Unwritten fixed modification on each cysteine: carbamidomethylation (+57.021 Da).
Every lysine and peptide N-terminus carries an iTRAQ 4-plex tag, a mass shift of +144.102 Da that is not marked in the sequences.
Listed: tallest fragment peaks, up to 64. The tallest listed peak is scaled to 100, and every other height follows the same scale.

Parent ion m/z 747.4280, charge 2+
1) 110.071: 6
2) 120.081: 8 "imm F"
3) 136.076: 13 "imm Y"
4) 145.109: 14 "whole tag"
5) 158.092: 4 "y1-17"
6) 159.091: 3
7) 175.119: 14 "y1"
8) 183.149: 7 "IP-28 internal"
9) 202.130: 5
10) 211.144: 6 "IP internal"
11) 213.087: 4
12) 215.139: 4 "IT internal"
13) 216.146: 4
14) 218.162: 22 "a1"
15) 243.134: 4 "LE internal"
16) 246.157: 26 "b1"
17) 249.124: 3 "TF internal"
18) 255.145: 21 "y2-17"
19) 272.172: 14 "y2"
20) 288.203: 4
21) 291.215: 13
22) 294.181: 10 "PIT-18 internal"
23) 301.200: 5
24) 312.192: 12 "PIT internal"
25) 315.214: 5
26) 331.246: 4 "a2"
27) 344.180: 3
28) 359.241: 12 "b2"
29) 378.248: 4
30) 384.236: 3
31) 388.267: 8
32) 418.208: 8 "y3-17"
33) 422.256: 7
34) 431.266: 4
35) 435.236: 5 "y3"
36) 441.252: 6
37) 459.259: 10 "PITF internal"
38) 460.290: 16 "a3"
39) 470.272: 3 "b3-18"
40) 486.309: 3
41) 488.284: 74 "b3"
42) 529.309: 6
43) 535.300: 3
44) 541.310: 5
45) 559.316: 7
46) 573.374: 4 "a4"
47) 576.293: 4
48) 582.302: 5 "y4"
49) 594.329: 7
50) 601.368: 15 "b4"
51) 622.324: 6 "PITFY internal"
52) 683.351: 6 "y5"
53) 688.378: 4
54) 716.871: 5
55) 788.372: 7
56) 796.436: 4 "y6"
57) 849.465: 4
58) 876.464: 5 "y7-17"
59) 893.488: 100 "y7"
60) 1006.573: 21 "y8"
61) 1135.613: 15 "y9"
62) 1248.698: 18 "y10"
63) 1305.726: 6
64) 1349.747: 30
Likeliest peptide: TLEIPITFYPR (secure, 99%)
Modified residues: only the fixed ones
Elemental formula: C69[13C]3H112N15[15N]O18
Monoisotopic mass: 1492.8412 Da
Precursor error: +0.2 ppm
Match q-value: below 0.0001
Source protein: Hydrocephalus-inducing protein (Hydin, Q80W93)
Protein positions: 4406-4416
Order not shown by the fragments: none

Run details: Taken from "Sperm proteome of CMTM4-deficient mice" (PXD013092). Sample organism: Mus musculus. Experimental condition: material: sperm; itraq mix: Cmtm4 knockout and wild type. Cleavage enzyme: trypsin. Instrument for these spectra: Q Exactive.